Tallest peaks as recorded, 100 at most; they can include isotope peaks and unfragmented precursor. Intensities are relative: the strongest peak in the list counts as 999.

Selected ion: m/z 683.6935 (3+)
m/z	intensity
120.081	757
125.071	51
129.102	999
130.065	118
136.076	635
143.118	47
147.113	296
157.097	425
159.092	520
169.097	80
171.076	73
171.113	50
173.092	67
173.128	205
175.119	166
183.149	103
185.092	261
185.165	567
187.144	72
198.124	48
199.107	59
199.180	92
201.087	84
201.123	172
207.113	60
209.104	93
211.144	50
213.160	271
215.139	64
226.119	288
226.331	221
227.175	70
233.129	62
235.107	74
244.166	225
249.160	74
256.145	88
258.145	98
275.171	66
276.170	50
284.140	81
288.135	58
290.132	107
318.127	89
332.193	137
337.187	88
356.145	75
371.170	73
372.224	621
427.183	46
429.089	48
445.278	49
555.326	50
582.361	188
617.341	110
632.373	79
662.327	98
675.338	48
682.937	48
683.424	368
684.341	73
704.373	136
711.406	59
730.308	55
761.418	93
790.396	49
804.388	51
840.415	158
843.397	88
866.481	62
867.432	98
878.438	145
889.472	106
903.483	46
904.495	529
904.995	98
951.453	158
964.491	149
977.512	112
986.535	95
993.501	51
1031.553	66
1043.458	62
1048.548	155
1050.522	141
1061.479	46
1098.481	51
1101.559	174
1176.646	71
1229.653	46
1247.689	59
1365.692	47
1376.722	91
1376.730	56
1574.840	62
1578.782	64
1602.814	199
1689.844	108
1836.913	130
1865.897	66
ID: IVFSPEEAKAVSSQMIGQK (99%)
Modified residues: none | Formula: C90H149N23O29S | Error: -1.2 ppm | Share of listed intensity explained: 32% | Bonds covered: 14 of 18 | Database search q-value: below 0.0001 | Precursor neutral mass: 2048.059 Da
Fragment ions: 129.102 = y1-H2O+ | 120.081 = F immonium | 185.165 = a2+ | 147.113 = y1+ | 213.160 = b2+ | 1602.814 = y15+ | 1048.548 = y10+ | 878.438 = y8+ | 332.193 = y3+ | 704.373 = y6+ | 1836.913 = y17+ | 977.512 = y9+ | 1689.844 = y16+ | 258.145 = y2-NH3+ | 1376.722 = y13+ | 356.145 = internal PEE | 1176.646 = y11+ | 275.171 = y2+ | 1247.689 = y12+ | 445.278 = y4+ | 427.183 = internal PEEA
Further peaks fit a co-eluting peptide: DSNYHLLMSVQESLERK (3+, m/z 683.67): 632.373 = y5+ | 761.418 = y6+ | 843.397 = b7+ | 889.472 = y7+ | 1061.479 = b9+

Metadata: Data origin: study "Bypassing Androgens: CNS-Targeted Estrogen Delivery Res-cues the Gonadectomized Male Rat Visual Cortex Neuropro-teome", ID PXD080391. The sample is from Rattus norvegicus. The study asks how androgen deprivation by orchiectomy changes the visual cortex proteome of male Brown Norway rats. It also tests whether brain-targeted estradiol delivery from DHED prodrug eye drops reverses these changes. The discovery comparison is intact (naive) versus orchiectomized rats, n=5 each; a second set compares orchiectomized rats given DHED or vehicle eye drops for 21 days. Experimental condition: strain: Brown Norway; material: visual cortex; treatment: orchiectomy. The proteins underwent trypsin digestion. MS used: Orbitrap Exploris 480.